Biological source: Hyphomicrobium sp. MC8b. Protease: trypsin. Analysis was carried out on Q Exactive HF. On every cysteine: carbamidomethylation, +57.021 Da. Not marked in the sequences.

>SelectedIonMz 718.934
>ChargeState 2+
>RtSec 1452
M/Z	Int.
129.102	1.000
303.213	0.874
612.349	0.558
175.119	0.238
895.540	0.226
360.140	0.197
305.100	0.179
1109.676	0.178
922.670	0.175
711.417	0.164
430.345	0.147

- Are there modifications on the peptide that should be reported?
  None.

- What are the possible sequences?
  AKQTLALVPPDKR
Chance of being right: 98%
Competing matches: none close

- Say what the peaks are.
  175.12 [y1], 303.21 [y2], 612.35 [y5], 711.42 [y6], 895.54 [y8], 1109.68 [y10]

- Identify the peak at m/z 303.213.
  m/z 303.213 is y2: the last 2 residues (KR), charge 1+.

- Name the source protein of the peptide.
  Thioredoxin (SAMN04488557_3476, A0A1I7NTU3, Hyphomicrobium facile), residues 184 to 196 (shared; other genes: 1).

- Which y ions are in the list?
  y1, y2, y5, y6, y8 and y10.

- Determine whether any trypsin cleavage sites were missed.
  2 skipped, after K2 and K12.